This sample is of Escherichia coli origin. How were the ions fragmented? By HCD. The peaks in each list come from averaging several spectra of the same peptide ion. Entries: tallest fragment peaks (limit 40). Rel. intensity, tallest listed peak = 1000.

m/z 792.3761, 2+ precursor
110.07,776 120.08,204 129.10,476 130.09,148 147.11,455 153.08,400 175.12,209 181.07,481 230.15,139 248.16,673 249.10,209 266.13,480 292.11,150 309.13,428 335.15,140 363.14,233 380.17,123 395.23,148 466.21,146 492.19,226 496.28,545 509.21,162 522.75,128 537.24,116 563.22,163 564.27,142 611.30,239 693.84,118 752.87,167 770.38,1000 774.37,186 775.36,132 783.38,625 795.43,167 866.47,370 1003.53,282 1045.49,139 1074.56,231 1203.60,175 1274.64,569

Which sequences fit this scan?
HQAE[Carboxy]AHAAIDTFTK
P(correct): 0.99

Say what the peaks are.
- Imm-H, 110.07
- Imm-F, 120.08
- y1-H2O, 129.10
- y1-NH3, 130.09
- y1, 147.11
- y2-H2O, 230.15
- y2, 248.16
- b2-NH3, 249.10
- b2, 266.13
- y3, 395.23
- b4-H2O, 492.19
- y4, 496.28
- b5-H2O, 563.22
- y5, 611.30
- y7, 795.43
- y8, 866.47
- y9, 1003.53
- y10, 1074.56

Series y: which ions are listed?
y1, y2, y3, y4, y5, y7, y8, y9 and y10.

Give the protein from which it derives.
Transcription termination/antitermination protein NusA (nusA, P0AFF6), residues 348 to 361.

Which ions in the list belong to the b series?
b2.

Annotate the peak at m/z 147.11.
Ion y1 is the peak at m/z 147.11: the last residue (K), charge 1+.